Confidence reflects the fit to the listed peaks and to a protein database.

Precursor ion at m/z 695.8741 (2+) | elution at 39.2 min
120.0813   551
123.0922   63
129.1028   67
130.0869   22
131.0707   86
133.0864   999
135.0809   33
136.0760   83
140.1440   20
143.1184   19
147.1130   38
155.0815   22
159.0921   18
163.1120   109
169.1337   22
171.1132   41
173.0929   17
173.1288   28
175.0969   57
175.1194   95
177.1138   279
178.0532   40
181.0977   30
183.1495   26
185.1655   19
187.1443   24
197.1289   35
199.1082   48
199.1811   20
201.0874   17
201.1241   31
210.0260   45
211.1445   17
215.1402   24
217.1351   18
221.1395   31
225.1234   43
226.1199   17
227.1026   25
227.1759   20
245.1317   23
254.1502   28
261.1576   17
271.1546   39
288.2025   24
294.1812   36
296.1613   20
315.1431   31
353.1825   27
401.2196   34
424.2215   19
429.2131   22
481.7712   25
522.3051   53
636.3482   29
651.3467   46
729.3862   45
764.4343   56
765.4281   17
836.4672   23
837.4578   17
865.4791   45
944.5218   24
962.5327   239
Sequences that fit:
  [-17.0265]-QLGFPTLEAYLR, 99%
Elemental formula: C66H99N15O18 | Protein: Tudor domain-containing protein 7 (TDRD7, Q8NHU6) | Species: Homo sapiens | Neutral mass: 1389.734 Da | Order taken from the database: Q1-L2, G3-F4, A9-Y10
Peak identities: 120.08 imm. F | 136.08 imm. Y | 175.12 y1 | 197.13 a2 | 225.12 b2 | 254.15 a3 | 288.20 y2 | 401.22 a4 | 429.21 b4 | 481.77 y8++ | 522.31 y4 | 651.35 y5 | 764.43 y6 | 865.48 y7 | 944.52 y8-H2O | 962.53 y8

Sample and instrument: Taxonomy: Homo sapiens. Recorded for this sample: strain: Panc-1; material: pancreatic ductal adenocarcinoma cells; treatment: pull-down with bait Flag-PAI-1; extract: anti-Flag immunoprecipitate. Proteolytic enzyme: trypsin. The instrument in this experiment was Q Exactive Plus; ions were fragmented by HCD.